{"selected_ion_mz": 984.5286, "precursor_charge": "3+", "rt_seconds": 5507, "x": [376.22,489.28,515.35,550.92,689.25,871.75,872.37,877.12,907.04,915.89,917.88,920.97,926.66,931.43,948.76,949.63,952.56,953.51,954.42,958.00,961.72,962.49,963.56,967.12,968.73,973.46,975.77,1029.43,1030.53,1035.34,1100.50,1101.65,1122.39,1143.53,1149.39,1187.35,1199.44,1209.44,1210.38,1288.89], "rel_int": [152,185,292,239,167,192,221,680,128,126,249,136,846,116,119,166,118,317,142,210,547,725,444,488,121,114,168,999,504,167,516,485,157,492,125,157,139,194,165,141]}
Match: [TMT6plex]-FQALSMQSSPNGQFVAPSDIQLK[TMT6plex]
Confidence: probable, 90%
Mods: a TMT 6/10/11-plex tag on the N-terminus and a TMT 6/10/11-plex tag on K23 | Formula: C126[13C]8H213N31[15N]2O39S | Precursor error: +0.4 ppm | Share of listed intensity explained: 55% | Backbone bonds with an ion: 9 of 22 | Neutral mass: 2950.564 Da | Order not fixed by the main ion series: F1-L4, S5-Q7, P10-F14, P17-Q21
Peak annotations:
  1029.43 y7
  926.66 b15^2+
  877.12 b14^2+
  961.72 b16^2+
  1100.50 y8
  1030.53 y7 isotope
  515.35 y7^2+
  550.92 y8^2+
  872.37 y14^2+
  1209.44 b9
  489.28 y2
  1035.34 b7
  689.25 b4
  1210.38 b9 isotope
  1122.39 b8
  376.22 y1
  1288.89 b22^2+
  1199.44 y9
  915.89 y15^2+

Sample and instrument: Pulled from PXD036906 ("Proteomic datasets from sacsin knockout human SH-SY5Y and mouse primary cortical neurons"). The sample was taken from Mus musculus. Peptides were produced with trypsin as the protease. Fragment ions were generated by CID. Fragment m/z values are accurate only to about 0.5.